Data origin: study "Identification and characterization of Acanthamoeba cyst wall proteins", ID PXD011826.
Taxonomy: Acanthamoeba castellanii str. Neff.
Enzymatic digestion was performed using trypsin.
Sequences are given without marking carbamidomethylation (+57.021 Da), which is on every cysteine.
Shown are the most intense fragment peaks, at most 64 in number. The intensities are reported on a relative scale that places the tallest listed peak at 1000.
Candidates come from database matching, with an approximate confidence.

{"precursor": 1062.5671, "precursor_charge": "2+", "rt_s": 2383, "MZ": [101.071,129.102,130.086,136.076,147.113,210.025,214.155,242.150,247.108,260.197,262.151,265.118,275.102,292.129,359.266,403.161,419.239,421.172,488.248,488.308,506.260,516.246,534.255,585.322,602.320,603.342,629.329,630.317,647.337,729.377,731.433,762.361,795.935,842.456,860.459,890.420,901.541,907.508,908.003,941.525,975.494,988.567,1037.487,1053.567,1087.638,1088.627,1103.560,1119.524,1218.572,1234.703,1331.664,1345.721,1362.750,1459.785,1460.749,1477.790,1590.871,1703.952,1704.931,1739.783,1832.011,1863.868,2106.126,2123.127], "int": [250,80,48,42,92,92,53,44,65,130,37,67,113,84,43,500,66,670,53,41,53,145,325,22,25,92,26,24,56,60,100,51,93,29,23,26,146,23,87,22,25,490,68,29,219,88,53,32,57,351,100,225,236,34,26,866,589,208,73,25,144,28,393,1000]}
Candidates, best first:
* EYQIIDQFVSGLKDEVLK: 0.99
PTMs: none
Chemical formula: C97H154N22O31
Theoretical neutral mass: 2123.1150 Da
Mass error: +2.2 ppm
Matched intensity: 75%
Cleavages seen: 15 of 17
Protein: Small ribosomal subunit protein uS5 (ACA1_048210, L8GFS4)
Residues: 46-63
Measured neutral mass: 2123.120 Da
Residues whose order the peaks leave open: E1-Y2, G11-L12
Peak assignments:
y(1)	147.113
y(2)	260.197
y(3)	359.266
y(4)	488.308
y(5)	603.342
y(6)	731.433
y(8)	901.541
y(9)	988.567
y(10)	1087.638
y(11)	1234.703
y(12)	1362.750
y(13)	1477.790
y(14)	1590.871
y(14) 2+	795.935
y(15)	1703.952
y(16)	1832.011
b(3)	421.172
b(4)	534.255
b(5)	647.337
b(6)	762.361
b(7)	890.420
b(8)	1037.487
y(1)-H2O	129.102
y(1)-NH3	130.086
y(5)-H2O	585.322
y(12)-NH3	1345.721
y(13)-H2O	1459.785
y(13)-NH3	1460.749
y(16)-H2O 2+	907.508
y(16)-NH3 2+	908.003
b(2)-H2O	275.102
b(3)-H2O	403.161
b(4)-H2O	516.246
b(5)-H2O	629.329
b(5)-NH3	630.317
b(9)-NH3	1119.524
a(2)	265.118
a(4)	506.260
parent-H2O 2+	1053.567
internal-QI-CO	214.155
internal-QI	242.150
internal-YQ	292.129
imm. Q	101.071
imm. Y	136.076